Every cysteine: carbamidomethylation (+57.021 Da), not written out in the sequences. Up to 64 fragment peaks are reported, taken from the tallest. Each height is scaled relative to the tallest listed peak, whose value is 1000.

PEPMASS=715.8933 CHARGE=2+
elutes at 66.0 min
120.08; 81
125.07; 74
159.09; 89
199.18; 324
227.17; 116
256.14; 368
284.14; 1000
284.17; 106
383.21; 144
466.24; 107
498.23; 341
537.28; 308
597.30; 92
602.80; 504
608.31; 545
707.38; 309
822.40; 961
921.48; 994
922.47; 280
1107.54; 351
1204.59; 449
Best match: LLPWVDVAAGAYR (very strong, 99%)
Modifications: none
Calculated monoisotopic mass: 1429.7718 Da
Share of listed intensity explained: 93%
Bond coverage: 8 of 12
Annotation:
120.08; 81 <n/a>
125.07; 74 <n/a>
159.09; 89 <imm W>
199.18; 324 <a(2)>
227.17; 116 <b(2)>
256.14; 368 <int PW-CO>
284.14; 1000 <int PW>
284.17; 106 <n/a>
383.21; 144 <int PWV>
466.24; 107 <y(4)>
498.23; 341 <int PWVD>
537.28; 308 <y(5)>
597.30; 92 <int PWVDV>
602.80; 504 <y(11)^2+>
608.31; 545 <y(6)>
707.38; 309 <y(7)>
822.40; 961 <y(8)>
921.48; 994 <y(9)>
922.47; 280 <n/a>
1107.54; 351 <y(10)>
1204.59; 449 <y(11)>

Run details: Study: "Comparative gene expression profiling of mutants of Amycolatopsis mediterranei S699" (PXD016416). Species of origin: Amycolatopsis mediterranei S699. The sample: material: cells. Protease used: trypsin. Mass spectrometer used: Q Exactive.